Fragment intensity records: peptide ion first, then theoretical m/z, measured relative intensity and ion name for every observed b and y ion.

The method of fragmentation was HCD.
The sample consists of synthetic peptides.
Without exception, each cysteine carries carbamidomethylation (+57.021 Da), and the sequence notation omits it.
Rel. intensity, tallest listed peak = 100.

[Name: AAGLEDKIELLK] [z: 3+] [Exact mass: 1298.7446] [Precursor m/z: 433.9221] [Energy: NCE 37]
m/z	int	label
143.081	74.02	b2
147.113	100.00	y1
200.103	13.00	b3
260.197	50.00	y2
372.255	6.00	y6++
373.281	24.00	y3
429.768	8.00	y7++
494.290	8.00	y8++
502.324	42.99	y4
550.832	10.00	y9++
614.861	7.00	y11++
615.408	29.00	y5
743.503	24.00	y6
858.529	32.01	y7
987.572	31.01	y8

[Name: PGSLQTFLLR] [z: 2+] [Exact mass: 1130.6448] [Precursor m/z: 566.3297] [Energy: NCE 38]
m/z	int	label
155.081	42.99	b2
175.119	27.00	y1
242.114	58.01	b3
288.203	10.00	y2
355.198	9.00	b4
401.287	9.00	y3
483.256	5.00	b5
548.355	20.00	y4
584.304	1.00	b6
649.403	60.99	y5
731.372	1.00	b7
777.462	72.02	y6
844.456	1.00	b8
890.546	26.00	y7
977.578	43.99	y8
1034.599	100.00	y9

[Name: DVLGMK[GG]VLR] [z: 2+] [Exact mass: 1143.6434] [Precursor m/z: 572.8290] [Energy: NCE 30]
m/z	int	label
175.119	9.00	y1
215.103	41.99	b2
288.203	8.00	y2
315.208	1.00	y4++
328.187	6.00	b3
380.729	8.00	y5++
385.208	7.00	b4
387.271	9.00	y3
409.239	12.00	y6++
465.781	58.98	y7++
515.315	2.00	y8++
629.409	20.00	y4
758.387	1.00	b6
760.450	16.00	y5
817.471	100.00	y6
930.555	47.00	y7

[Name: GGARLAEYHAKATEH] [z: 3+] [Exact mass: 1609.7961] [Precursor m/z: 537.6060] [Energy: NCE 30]
m/z	int	label
156.077	100.00	y1
285.119	7.00	y2
328.180	3.00	b7++
328.672	5.00	y6++
386.167	5.00	y3
397.201	26.00	y7++
457.204	17.00	y4
478.241	54.98	b9++
478.733	75.98	y8++
513.759	29.00	b10++
577.807	21.00	b11++
585.299	32.01	y5
613.325	12.00	b12++
635.315	6.00	y11++
655.352	62.99	b7
656.336	58.98	y6
663.849	10.00	b13++
728.371	83.98	b14++
793.395	5.00	y7
818.416	50.00	b8
955.474	8.00	b9
1026.512	6.00	b10

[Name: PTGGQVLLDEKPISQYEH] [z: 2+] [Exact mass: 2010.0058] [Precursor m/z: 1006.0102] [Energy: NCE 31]
m/z	int	label
156.077	100.00	y1
199.108	10.00	b2
285.119	18.99	y2
313.151	13.00	b4
441.209	54.00	b5
448.183	21.00	y3
540.278	64.99	b6
576.241	6.00	y4
653.362	34.01	b7
663.273	30.00	y5
766.446	23.00	b8
873.410	81.98	y7
881.473	23.00	b9
906.960	13.00	y16++
928.475	5.00	b17++
957.484	9.00	y17++
1001.505	18.99	y8
1010.515	12.00	b10
1130.548	29.00	y9
1138.610	15.00	b11
1245.575	31.01	y10
1358.659	25.00	y11
1471.743	22.00	y12
1570.811	7.00	y13

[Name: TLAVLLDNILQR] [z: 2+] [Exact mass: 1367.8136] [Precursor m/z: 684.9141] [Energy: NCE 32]
m/z	int	label
175.119	13.00	y1
215.139	79.98	b2
286.176	100.00	b3
303.178	13.00	y2
385.245	28.00	b4
416.262	16.00	y3
492.795	2.00	y8++
498.329	10.00	b5
529.346	5.00	y4
611.413	1.00	b6
643.389	34.01	y5
758.416	56.01	y6
871.500	77.98	y7
953.567	1.00	b9
984.584	83.98	y8
1083.652	28.00	y9
1154.689	37.99	y10

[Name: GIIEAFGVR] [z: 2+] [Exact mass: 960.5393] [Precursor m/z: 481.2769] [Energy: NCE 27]
m/z	int	label
171.113	27.00	b2
175.119	6.00	y1
274.187	2.00	y2
284.197	16.00	b3
331.209	16.00	y3
396.224	27.00	y7++
413.239	4.00	b4
478.277	31.01	y4
484.277	2.00	b5
549.314	81.01	y5
678.357	100.00	y6
791.441	60.99	y7

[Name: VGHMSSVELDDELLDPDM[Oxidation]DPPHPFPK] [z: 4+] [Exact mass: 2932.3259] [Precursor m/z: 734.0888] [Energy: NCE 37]
m/z	int	label
147.113	8.00	y1
244.166	52.98	y2
294.156	23.00	b3
391.234	7.00	y3
410.229	11.00	y7++
414.189	4.00	b8++
425.197	9.00	b4
470.731	3.00	b9++
488.287	32.01	y4
512.229	9.00	b5
528.245	3.00	b10++
541.260	5.00	y9++
585.758	4.00	b11++
598.774	4.00	y10++
599.261	18.99	b6
625.346	7.00	y5
647.300	34.01	y11++
650.280	2.00	b12++
698.329	18.01	b7
704.814	6.00	y12++
722.398	9.00	y6
761.356	2.00	y13++
819.451	100.00	y7
827.372	35.01	b8
934.478	5.00	y8
940.456	7.00	b9
1055.483	6.00	b10
1081.514	3.00	y9
1170.510	6.00	b11
1196.541	4.00	y10
1293.593	6.00	y11
1299.552	9.00	b12
1408.620	2.00	y12
1640.747	1.00	b15

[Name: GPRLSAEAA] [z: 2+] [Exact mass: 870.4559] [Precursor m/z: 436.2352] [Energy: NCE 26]
m/z	int	label
161.092	30.00	y2
291.672	2.00	b6++
311.183	2.00	b3
356.193	12.00	b7++
391.711	9.00	b8++
424.267	2.00	b4
511.299	4.00	b5
582.336	21.00	b6
711.378	100.00	b7
782.416	25.00	b8

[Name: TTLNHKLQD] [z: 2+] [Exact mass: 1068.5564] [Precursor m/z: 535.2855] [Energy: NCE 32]
m/z	int	label
134.045	9.68	y1
203.103	100.00	b2
252.145	3.23	y4++
262.103	45.17	y2
320.674	6.45	y5++
375.187	9.68	y3
377.696	35.47	y6++
404.737	12.90	b7++
430.230	6.45	b4
434.238	90.33	y7++
468.767	25.81	b8++
484.762	61.28	y8++
503.282	48.39	y4
640.341	64.50	y5
695.383	25.81	b6
808.468	32.25	b7
867.468	58.06	y7
968.516	6.45	y8

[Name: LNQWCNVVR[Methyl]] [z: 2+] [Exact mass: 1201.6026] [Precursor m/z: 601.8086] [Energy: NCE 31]
m/z	int	label
189.135	22.00	y1
228.134	29.00	b2
288.203	20.00	y2
331.176	4.00	y5++
356.193	21.00	b3
387.271	10.00	y3
424.216	3.00	y6++
488.245	3.00	y7++
501.314	30.00	y4
542.272	4.00	b4
545.267	3.00	y8++
661.345	95.02	y5
847.424	100.00	y6
975.483	47.00	y7
1089.526	7.00	y8